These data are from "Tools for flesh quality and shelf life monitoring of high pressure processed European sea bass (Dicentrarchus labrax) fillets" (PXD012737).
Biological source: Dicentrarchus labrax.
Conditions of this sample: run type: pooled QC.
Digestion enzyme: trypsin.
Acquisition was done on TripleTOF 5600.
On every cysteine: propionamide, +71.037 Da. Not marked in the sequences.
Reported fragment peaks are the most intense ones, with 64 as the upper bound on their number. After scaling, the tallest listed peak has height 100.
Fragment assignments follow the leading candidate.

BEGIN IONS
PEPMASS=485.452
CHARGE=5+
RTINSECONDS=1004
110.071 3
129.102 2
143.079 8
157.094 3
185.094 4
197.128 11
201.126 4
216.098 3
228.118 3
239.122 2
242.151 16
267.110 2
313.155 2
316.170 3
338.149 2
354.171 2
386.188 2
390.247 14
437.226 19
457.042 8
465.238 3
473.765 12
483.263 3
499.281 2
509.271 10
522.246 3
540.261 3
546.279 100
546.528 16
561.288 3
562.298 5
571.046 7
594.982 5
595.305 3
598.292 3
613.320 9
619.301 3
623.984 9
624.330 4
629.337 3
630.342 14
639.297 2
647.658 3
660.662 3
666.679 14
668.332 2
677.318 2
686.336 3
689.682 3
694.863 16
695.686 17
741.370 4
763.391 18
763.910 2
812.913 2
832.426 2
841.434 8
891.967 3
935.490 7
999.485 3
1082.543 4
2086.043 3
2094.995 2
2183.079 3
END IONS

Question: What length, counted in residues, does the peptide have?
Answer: 24 residues in total.

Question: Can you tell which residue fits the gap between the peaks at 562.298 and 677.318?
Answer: A gap of 115.020 fits aspartate (D), residue mass 115.027.

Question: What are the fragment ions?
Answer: imm(H) = 110.071; b2 = 143.079; int PS = 185.094; int VP = 197.128; int SGA = 216.098; b3 = 242.151; int HE = 267.110; y8 3+ = 316.170; int HEA = 338.149; y3 = 390.247; y21 5+ = 437.226; b6-H2O = 465.238; y8 2+ = 473.765; b6 = 483.263; y13 3+ = 509.271; y15 3+ = 561.288; y5 = 562.298; y16 3+ = 594.982; y17 3+ = 623.984; y11 2+ = 630.342; y18 3+ = 647.658; y19 3+ = 666.679; y6 = 677.318; y12-NH3 2+ = 686.336; y12 2+ = 694.863; y20 3+ = 695.686; y13 2+ = 763.391; y14 2+ = 812.913; y15-H2O 2+ = 832.426; y15 2+ = 841.434; y16 2+ = 891.967; y17 2+ = 935.490; y19 2+ = 999.485; y21-H2O 2+ = 1082.543

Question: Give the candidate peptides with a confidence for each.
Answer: AAVPSGASTGVHEALELRDGDKSR
ID confidence: almost certain, 99%